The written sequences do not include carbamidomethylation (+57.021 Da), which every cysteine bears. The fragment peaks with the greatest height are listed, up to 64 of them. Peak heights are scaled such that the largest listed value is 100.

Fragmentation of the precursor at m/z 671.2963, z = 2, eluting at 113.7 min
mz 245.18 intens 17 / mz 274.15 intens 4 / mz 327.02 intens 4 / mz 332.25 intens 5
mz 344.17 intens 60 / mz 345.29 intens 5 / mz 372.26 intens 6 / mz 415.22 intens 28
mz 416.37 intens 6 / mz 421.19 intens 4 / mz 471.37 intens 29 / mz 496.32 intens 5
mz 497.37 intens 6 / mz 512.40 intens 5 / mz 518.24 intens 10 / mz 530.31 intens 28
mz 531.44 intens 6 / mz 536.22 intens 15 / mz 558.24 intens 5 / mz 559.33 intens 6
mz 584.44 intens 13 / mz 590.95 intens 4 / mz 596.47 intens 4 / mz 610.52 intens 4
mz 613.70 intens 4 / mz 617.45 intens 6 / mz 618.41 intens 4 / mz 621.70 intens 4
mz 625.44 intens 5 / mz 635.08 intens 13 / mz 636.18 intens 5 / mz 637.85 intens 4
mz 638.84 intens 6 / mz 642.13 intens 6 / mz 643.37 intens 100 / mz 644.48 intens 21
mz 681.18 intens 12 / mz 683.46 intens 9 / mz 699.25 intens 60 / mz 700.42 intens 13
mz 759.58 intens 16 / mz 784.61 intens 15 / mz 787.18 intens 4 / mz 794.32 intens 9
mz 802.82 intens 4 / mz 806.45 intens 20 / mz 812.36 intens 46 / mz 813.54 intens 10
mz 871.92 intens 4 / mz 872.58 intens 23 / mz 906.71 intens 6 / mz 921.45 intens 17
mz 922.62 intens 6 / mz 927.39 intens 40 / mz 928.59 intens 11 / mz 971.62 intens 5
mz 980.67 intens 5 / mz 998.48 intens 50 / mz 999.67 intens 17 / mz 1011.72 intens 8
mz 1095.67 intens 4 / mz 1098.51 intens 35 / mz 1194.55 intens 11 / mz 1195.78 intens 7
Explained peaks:
- 344.17: y3
- 415.22: y4
- 530.31: y5
- 643.37: y6
- 806.45: y7
- 921.45: y8
- 274.15: b3
- 421.19: b4
- 536.22: b5
- 699.25: b6
- 812.36: b7
- 927.39: b8
- 998.48: b9
- 1194.55: b11
- 625.44: y6-H2O
- 518.24: b5-H2O
- 681.18: b6-H2O
- 794.32: b7-H2O
- 416.37: y4 isotope
- 531.44: y5 isotope
- 644.48: y6 isotope
- 700.42: b6 isotope
- 813.54: b7 isotope
- 922.62: y8 isotope
- 999.67: b9 isotope
Potential peptides:
1. SDAFDYLDAPVE	99%
Calculated mass: 1340.5772 Da
Mass error: +0.6 ppm
Share of listed intensity explained: 65%
Cleavages seen: 8 of 11
Protein: Pyruvate dehydrogenase E1 component subunit beta, mitochondrial (pdb1, Q09171)
Neutral mass: 1340.578 Da
Residues whose order the peaks leave open: S1-A3, P10-V11

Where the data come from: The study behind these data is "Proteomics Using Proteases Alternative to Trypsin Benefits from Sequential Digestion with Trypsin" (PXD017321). The sample analysed here came from Schizosaccharomyces pombe OY26. The sample: strain: oy26; material: whole cell lysate; extract: in-gel digest with GluC. Protein digestion was performed with Glu-C. Instrument and fragmentation method: LTQ Orbitrap Elite, CID. Expect fragment mass errors of up to 0.5 m/z.